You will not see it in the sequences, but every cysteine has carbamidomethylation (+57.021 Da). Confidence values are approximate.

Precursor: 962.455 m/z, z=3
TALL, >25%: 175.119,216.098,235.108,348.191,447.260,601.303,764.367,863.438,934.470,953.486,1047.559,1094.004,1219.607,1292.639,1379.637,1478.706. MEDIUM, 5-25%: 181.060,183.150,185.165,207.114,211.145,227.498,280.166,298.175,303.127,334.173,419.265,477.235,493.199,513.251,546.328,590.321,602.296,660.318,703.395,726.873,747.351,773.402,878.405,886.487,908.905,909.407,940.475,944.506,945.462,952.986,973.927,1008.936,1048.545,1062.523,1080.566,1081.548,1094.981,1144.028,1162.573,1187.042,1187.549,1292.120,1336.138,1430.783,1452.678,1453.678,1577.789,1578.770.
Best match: SQSPLSVGLAEGCFCPDGHILFNSHR [very high, 99%]
Modified residues: only the fixed ones
Elemental formula: C124H189N37O39S2
Explained intensity: 23%
Bonds covered: 13 of 25
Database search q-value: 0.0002
Taxon: Bos taurus
Order not fixed by the main ion series: S1-Q2, P4-V7, G8-L9, A10-E11, G12-F14, P16-D17, G18-H19, N23-H25
What each peak is: 175.12: y1; 513.25: y4; 660.32: y5; 773.40: y6; 886.49: y7; 1080.57: y9; 1292.64: y11; 1452.68: y12; 908.91: y15^2; 1008.94: y17^2; 1094.00: y19^2; 1292.12: y23^2; 216.10: b2; 303.13: b3; 1187.04: b22^2; 909.41: y15^2 isotope; 1187.55: b22^2 isotope; 1453.68: y12 isotope

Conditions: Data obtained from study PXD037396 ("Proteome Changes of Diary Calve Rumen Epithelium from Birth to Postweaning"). Biological source: Bos taurus. Experimental condition: strain: Holstein; material: rumen epithelium. The protein sample was treated with trypsin for digestion. Mass spectrometer: Q Exactive HF. Fragmentation method: HCD.